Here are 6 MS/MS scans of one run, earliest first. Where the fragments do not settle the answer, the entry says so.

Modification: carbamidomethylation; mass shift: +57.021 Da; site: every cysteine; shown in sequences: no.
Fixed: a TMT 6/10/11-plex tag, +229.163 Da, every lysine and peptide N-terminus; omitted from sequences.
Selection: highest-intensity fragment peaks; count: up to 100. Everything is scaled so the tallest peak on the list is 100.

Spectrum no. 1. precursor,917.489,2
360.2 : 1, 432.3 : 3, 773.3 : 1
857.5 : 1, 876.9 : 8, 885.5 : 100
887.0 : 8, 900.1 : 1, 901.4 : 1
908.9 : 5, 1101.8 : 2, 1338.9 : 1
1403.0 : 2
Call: SDLNNQTVM(ox)IIANR
Probability: 0.90
Molecular formula: C73[13C]4H133N22[15N]O26S | Calculated mass: 1832.9617 Da | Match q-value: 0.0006
Labelled peaks:
  432.3 b2
  901.4 b6
  360.2 y3

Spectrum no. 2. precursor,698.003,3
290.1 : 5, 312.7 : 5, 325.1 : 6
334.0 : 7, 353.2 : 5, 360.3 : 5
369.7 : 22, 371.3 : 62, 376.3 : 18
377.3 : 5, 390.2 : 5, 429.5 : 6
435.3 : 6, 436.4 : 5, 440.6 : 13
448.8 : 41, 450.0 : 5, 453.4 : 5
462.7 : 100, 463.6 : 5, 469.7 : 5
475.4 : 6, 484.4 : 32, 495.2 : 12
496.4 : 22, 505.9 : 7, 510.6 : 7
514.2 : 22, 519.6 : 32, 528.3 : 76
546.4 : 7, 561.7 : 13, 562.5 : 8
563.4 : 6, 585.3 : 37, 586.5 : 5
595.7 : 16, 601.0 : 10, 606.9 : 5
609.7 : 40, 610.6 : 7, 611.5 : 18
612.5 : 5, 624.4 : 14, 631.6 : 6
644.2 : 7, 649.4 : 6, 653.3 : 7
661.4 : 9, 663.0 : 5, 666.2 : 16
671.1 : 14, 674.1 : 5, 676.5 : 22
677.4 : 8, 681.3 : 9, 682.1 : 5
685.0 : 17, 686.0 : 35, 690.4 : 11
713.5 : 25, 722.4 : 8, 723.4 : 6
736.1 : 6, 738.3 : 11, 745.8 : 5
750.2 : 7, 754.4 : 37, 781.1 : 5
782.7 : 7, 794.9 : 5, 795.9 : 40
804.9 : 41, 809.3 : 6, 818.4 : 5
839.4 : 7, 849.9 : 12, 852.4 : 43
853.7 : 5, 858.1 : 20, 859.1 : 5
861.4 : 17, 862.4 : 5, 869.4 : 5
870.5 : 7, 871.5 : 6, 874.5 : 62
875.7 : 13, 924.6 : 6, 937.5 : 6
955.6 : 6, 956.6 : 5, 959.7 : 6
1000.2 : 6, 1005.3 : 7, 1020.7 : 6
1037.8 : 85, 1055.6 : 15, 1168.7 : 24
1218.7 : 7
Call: QHENWMYCQ(deam)TLPVR
Probability: 0.99
Molecular formula: C89[13C]4H139N24[15N]O26S2 | Calculated mass: 2090.9869 Da | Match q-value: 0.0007
Labelled peaks:
  462.7 b5++
  1037.8 y8
  528.3 b6++
  874.5 y7
  371.3 y3
  852.4 b11-H2O++
  804.9 b10++
  795.9 b10-H2O++
  609.7 b7++
  754.4 b9++
  519.6 y8++
  484.4 y4
  1168.7 y9
  369.7 b4++
  861.4 b11++
  1055.6 b6
  624.4 b3
  495.2 b2
  738.3 b4
  601.0 b7-H2O++
  1218.7 b7
  959.7 b13++
  924.6 b5

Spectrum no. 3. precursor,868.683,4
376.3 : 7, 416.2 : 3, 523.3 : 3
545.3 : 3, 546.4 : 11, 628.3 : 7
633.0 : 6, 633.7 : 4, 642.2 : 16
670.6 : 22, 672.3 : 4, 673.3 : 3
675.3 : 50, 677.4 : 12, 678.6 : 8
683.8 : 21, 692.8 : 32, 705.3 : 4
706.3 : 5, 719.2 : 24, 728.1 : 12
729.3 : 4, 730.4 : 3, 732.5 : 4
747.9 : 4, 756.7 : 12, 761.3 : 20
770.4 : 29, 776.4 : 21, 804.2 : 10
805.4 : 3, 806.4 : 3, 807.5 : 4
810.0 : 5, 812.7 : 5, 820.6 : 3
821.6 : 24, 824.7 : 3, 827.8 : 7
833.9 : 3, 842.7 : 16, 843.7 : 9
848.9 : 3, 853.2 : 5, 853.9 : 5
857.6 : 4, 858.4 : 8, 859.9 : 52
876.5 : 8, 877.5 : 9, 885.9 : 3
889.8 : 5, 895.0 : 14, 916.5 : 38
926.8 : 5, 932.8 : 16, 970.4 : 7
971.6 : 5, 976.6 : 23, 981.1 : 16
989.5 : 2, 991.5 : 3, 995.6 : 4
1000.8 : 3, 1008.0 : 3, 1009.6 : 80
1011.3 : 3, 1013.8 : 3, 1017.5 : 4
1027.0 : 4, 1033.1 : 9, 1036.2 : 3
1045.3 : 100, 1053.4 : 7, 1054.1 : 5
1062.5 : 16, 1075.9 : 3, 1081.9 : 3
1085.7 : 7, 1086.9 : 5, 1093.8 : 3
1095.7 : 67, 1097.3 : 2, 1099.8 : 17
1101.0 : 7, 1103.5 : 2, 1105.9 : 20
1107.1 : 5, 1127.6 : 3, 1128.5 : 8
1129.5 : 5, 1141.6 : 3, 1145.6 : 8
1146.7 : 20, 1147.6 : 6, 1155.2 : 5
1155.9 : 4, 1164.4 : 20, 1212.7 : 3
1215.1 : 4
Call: GEQ(deam)QGEWTHTAGEFYGDKDAQMGIK
Probability: 0.60
Alternative assignments: GEQQ(deam)GEWTHTAGEFYGDKDAQMGIK (0.15); GEQQGEWTHTAGEFYGDKDAQ(deam)MGIK (0.05)
Labelled peaks under the best match:
  675.3 y8++
  692.8 b10++
  821.6 b13++
  976.6 b15++ or y22+++
  776.4 y17+++
  1146.7 b8
  761.3 y10++
  842.7 y11++
  932.8 b21+++
  1062.5 b17++
  642.2 b9++
  895.0 b14++
  677.4 y4
  756.7 b12++
  546.4 y3
  1033.1 b24+++
  876.5 y6
  376.3 y1
  1147.6 b8 iso1
  545.3 b3
  416.2 b2
  991.5 y7

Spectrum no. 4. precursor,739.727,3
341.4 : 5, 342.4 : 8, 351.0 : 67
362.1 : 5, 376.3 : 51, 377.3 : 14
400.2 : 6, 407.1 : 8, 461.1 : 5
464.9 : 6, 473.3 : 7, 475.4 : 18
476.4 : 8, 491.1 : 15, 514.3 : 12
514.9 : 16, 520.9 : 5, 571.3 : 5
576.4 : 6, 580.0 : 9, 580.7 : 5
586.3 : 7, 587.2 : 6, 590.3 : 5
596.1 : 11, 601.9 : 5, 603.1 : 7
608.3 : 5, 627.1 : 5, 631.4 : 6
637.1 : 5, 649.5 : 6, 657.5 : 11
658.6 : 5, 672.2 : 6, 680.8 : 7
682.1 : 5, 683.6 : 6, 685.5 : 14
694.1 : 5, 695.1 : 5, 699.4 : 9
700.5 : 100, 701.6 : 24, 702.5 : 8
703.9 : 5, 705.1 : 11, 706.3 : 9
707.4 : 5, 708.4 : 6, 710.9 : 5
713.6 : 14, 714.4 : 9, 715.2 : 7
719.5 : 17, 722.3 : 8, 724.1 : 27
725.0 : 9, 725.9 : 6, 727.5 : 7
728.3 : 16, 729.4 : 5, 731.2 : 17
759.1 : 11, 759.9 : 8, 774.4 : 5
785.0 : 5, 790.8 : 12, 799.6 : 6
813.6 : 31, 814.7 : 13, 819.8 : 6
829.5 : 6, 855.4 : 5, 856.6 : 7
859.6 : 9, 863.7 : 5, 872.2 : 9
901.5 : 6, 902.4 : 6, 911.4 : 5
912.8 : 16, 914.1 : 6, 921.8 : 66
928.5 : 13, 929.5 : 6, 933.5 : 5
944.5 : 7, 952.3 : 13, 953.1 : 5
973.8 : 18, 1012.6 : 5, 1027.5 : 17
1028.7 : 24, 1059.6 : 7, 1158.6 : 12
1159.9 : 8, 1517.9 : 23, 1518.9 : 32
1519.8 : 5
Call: GIWAGVDVMDN(deam)EPQVK
Probability: 0.98
Molecular formula: C93[13C]8H159N21[15N]2O30S | Calculated mass: 2216.1553 Da | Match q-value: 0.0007
Labelled peaks:
  700.5 y4
  351.0 y4++
  921.8 b15++
  376.3 y1
  813.6 b6
  701.6 y4 iso1
  1517.9 b12
  475.4 y2
  1027.5 b8
  377.3 y1 iso1
  814.7 b6 iso1
  928.5 b7
  514.3 b8++
  1158.6 b9
  596.1 y8++
  657.5 b4
  580.0 b9++
  872.2 b14++
  476.4 y2 iso1
  944.5 y6
  1059.6 y7
  400.2 b2
  829.5 y5
  929.5 b7 iso1
  658.6 b4 iso1

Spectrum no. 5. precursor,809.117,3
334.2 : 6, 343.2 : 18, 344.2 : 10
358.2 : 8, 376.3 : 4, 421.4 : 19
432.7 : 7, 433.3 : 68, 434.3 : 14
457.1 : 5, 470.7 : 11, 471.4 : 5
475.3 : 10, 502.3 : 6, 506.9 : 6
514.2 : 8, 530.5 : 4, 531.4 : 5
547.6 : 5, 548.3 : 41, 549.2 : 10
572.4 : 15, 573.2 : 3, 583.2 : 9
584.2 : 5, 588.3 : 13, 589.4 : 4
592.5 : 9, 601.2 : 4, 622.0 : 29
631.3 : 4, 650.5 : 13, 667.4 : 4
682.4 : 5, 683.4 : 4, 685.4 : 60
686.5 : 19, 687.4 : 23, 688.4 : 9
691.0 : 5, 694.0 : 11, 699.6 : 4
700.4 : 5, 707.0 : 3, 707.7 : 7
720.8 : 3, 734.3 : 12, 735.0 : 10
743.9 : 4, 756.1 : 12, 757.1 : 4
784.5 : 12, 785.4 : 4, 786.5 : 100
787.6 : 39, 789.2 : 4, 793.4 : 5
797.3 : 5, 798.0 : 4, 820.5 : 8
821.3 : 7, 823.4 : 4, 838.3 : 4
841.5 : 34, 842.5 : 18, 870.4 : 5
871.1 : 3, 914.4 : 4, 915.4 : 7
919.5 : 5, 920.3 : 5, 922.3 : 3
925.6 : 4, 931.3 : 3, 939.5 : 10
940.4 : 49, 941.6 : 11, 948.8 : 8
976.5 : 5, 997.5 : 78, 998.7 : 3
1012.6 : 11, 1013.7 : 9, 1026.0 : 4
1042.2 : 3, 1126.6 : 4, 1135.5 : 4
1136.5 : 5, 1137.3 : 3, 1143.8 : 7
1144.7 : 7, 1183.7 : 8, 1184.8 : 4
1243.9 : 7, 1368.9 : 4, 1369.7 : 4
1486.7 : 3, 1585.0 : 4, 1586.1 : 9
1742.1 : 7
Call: NMIVVPEMVGSVVGVHN(deam)GK
Probability: 0.99
Molecular formula: C101[13C]8H183N25[15N]2O30S2 | Calculated mass: 2424.3275 Da | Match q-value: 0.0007
Labelled peaks:
  786.5 b5
  997.5 b17++
  433.3 y2
  685.4 y4
  940.4 y7
  548.3 y3
  787.6 b5 iso1
  841.5 y6
  622.0 b9++
  687.4 b4
  421.4 y6++
  686.5 y4 iso1
  842.5 y6 iso1
  343.2 y4++
  572.4 b8++
  434.3 y2 iso1
  588.3 b3
  650.5 b10++
  784.5 y5
  694.0 b11++
  1012.6 b7
  470.7 y7++
  941.6 y7 iso1
  475.3 b2
  549.2 y3 iso1
  939.5 b16++
  688.4 b4 iso1
  592.5 y10++
  1183.7 y10
  358.2 y1-H2O
  820.5 y14++
  1143.8 b8
  919.5 y16++
  589.4 b3 iso1
  376.3 y1
  1126.6 y9
  785.4 y5 iso1
  1184.8 y10 iso1
  1585.0 b13
  667.4 y4-H2O
  823.4 y6-H2O
  871.1 b15++

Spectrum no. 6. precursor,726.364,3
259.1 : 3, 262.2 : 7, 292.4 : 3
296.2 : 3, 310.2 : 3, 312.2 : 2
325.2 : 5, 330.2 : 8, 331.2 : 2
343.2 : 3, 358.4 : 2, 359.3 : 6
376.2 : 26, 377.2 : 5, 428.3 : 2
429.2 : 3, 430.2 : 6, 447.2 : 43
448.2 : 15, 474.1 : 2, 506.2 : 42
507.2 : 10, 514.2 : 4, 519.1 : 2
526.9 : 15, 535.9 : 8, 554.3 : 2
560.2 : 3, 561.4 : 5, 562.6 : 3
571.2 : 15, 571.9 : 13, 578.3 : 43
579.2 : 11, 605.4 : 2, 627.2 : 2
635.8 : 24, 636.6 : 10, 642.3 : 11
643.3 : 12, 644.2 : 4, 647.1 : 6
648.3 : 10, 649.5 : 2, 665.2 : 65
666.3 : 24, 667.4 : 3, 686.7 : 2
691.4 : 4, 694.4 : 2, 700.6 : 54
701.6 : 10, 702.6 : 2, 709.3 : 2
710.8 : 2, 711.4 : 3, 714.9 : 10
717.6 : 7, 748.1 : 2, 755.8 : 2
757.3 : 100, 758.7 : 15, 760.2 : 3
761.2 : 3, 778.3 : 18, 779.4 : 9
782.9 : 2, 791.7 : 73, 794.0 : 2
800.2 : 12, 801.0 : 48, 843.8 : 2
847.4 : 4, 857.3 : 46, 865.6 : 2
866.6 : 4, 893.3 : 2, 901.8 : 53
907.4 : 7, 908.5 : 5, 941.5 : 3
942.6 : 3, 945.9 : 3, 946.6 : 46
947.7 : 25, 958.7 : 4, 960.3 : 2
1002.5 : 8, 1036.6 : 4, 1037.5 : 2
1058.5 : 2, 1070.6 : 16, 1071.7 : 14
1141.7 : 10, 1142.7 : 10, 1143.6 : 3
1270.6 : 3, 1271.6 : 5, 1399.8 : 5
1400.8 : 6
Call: IWLDPSEAQ(deam)EISMANSR
Probability: 0.98
Molecular formula: C91[13C]4H150N23[15N]O32S | Calculated mass: 2176.0673 Da | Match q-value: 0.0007
Labelled peaks:
  757.3 b11++ or b4
  791.7 b12-H2O++
  665.2 y6
  700.6 b10++
  901.8 b14++
  857.3 b13-H2O++
  447.2 y4
  578.3 y5
  376.2 y3
  635.8 b9++
  666.3 y6 iso1
  778.3 y7
  1070.6 b7
  448.2 y4 iso1
  571.2 b8++
  642.3 b3
  579.2 y5 iso1
  1141.7 b8
  648.3 y6-NH3
  779.4 y7 iso1
  535.9 b7++
  907.4 y8
  262.2 y2
  430.2 y4-NH3
  908.5 y8 iso1
  377.2 y3 iso1
  1399.8 b10
  1036.6 y9
  1270.6 b9
  343.2 b1
  941.5 b6
  429.2 y4-H2O
  560.2 y5-H2O
  710.8 y13++
  649.5 y6-NH3 iso1
  1037.5 y9 iso1

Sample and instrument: Taxonomy: Paratrimastix pyriformis. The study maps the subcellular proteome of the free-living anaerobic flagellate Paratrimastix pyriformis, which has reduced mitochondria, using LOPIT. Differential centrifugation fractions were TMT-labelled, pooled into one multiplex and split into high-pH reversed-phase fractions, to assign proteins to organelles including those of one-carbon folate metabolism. Recorded for this sample: material: cells; tmt channels: differential centrifugation subcellular fractions (LOPIT). The proteins had been digested by trypsin. How were the spectra acquired? On Orbitrap Fusion, using CID. The fragment scans are low resolution (about ±0.5 m/z).